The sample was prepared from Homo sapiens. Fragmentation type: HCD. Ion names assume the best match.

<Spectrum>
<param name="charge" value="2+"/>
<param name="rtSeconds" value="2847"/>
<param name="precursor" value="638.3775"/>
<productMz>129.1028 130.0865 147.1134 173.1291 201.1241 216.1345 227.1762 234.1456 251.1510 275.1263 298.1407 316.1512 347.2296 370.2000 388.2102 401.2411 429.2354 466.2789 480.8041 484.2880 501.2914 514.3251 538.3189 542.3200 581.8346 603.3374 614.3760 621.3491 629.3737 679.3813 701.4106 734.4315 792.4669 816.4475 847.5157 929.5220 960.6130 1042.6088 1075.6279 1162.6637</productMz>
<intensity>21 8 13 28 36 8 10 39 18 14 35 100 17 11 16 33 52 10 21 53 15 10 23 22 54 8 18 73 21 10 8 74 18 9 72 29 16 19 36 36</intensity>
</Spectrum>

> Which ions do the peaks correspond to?
ion	m/z
y1-H2O	129.1028
y1-NH3	130.0865
y1	147.1134
a2	173.1291
b2	201.1241
y2-H2O	216.1345
IL internal	227.1762
y2	234.1456
LH internal	251.1510
HH internal	275.1263
b3-H2O	298.1407
b3	316.1512
y3	347.2296
LHH internal	388.2102
a4	401.2411
b4	429.2354
y4-H2O	466.2789
y8²⁺	480.8041
y4	484.2880
LLHH internal	501.2914
a5	514.3251
y9²⁺	538.3189
b5	542.3200
y10²⁺	581.8346
y5-H2O	603.3374
y5	621.3491
parent-H2O²⁺	629.3737
y6	734.4315
b7	792.4669
y7	847.5157
b8	929.5220
b9	1042.6088
y9	1075.6279
y10	1162.6637

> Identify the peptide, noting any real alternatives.
1. ISDILLHHLSK, 99%

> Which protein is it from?
Protein AKNAD1 (AKNAD1, Q5T1N1), residues 109 to 119.

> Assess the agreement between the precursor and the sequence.
With a calculated m/z of 638.3746, the error comes to +4.5 ppm.

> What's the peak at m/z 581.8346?
The ion at m/z 581.8346 is y10²⁺, corresponding to the last 10 residues (SDILLHHLSK), charge 2+.